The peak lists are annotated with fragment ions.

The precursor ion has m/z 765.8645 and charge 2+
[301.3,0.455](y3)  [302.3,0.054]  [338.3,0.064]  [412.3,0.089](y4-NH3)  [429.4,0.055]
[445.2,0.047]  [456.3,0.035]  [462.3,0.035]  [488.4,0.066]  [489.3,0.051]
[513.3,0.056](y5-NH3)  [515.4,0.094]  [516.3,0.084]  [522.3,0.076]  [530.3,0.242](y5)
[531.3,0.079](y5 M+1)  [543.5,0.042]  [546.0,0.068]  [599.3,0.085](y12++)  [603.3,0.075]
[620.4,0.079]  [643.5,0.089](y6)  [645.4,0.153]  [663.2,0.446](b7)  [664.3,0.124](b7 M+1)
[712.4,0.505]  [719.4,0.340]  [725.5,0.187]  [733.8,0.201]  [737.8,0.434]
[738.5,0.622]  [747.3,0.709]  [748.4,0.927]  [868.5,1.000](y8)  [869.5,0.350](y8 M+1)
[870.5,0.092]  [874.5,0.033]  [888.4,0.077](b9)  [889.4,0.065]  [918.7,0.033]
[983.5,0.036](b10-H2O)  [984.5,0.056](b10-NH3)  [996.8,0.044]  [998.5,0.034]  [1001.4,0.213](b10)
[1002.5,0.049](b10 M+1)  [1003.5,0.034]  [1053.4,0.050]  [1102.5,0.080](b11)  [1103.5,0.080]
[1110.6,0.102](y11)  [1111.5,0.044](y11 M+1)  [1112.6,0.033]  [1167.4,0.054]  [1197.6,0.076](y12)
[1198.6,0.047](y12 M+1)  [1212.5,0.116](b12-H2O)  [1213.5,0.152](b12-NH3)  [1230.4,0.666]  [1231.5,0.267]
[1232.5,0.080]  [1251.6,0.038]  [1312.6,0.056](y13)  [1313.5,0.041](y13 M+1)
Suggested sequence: M[Oxidation]ADSGGQPQITQPGK - near certain, 99%
Modified residues: oxidation on M1
Molecular formula: C62H103N19O24S
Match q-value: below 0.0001
Measured neutral mass: 1529.714 Da
Stretches of unproven order: M1-A2, G5-Q7, P8-Q9, P13-K15

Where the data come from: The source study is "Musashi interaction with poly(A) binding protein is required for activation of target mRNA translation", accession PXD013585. organism=Xenopus laevis. enzyme=trypsin. Source instrument: LTQ Orbitrap Velos. Fragments were measured at unit resolution, so match them within 0.5 m/z.